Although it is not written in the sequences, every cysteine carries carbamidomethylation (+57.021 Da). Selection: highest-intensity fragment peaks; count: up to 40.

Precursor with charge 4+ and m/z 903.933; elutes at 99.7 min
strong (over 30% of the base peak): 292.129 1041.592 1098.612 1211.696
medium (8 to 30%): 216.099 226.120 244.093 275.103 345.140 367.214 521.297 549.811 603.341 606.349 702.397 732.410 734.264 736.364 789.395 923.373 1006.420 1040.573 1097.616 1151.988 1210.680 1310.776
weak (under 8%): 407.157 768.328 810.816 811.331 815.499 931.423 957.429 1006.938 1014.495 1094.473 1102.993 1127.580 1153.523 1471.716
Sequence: YQDEDT(ph)PPQEHISPQITNEVIGPELVHVSEK(+4)
Probability: 0.75
Other possibilities: YQDEDTPPQEHIS(ph)PQITNEVIGPELVHVSEK(+4) - 0.15
Protein match: Disks large homolog 1 (DLG1, Q12959) | Observed mass: 3611.703 Da
Peak assignments for the first candidate: int(TN) at 216.10, int(PQ) at 226.12, int(QD) at 244.09, b2-NH3 at 275.10, b2 at 292.13, int(TNE) at 345.14, y3 at 367.21, b3 at 407.16, y9++ at 521.30, y10++ at 549.81, y5 at 603.34, y11++ at 606.35, b6-H3PO4 at 734.26, b13++ at 810.82, y7 at 815.50, b15++ at 923.37, y19++ at 1040.57, y9 at 1041.59, y10 at 1098.61, b19-H3PO4++ at 1102.99, b19++ at 1151.99, y11 at 1211.70, y12 at 1310.78

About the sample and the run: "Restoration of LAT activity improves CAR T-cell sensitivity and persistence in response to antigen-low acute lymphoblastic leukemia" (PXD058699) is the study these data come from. This one is from Homo sapiens. Sample conditions: strain: Jurkat (CD22BBz CAR clone) co-incubated with NALM6; material: cells; time: 15 min co-incubation; extract: phosphopeptides (TiO2 and Fe-NTA enrichment); fraction: high pH fraction 6. Protease for the digest: trypsin. For these measurements the instrument was Q Exactive HF-X and fragmentation was done by HCD.